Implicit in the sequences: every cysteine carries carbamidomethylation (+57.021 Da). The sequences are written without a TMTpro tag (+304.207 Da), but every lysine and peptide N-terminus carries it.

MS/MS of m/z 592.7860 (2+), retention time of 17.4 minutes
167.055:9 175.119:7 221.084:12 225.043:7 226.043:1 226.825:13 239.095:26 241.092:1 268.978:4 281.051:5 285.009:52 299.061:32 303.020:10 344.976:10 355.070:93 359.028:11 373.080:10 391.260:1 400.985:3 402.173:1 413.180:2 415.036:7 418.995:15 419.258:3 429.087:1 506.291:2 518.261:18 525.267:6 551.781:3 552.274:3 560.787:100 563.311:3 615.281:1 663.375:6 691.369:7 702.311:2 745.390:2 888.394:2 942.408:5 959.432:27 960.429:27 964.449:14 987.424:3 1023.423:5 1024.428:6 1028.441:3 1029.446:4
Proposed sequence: NSGQM(ox)GDR [0.90]
Molecular formula: C39[13C]7H78N14[15N]2O18S | Calculated mass: 1183.5576 Da | Bonds covered: 5 of 7 | Observed mass: 1183.557 Da
Fragment annotation: 175.119 = y1, 239.095 = y4-NH3 2+, 391.260 = a1, 419.258 = b1, 506.291 = b2, 560.787 = precursor-CH4SO 2+, 563.311 = b3, 615.281 = y6-CH4SO, 663.375 = a4, 691.369 = b4

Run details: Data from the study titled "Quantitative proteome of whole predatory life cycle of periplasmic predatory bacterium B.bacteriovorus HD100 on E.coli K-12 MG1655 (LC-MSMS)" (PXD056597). Organism: Bdellovibrio bacteriovorus HD100. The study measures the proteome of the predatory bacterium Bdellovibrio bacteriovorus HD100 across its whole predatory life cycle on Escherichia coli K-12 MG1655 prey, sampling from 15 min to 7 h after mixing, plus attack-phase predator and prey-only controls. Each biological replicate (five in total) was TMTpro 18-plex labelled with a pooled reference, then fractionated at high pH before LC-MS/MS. Conditions of this sample: strain: HD100 and K-12 MG1655; material: cell pellet; genotype: wild type; medium: Ca/HEPES buffer. Proteins were digested with trypsin. Mass spectrometer used: Orbitrap Fusion Lumos.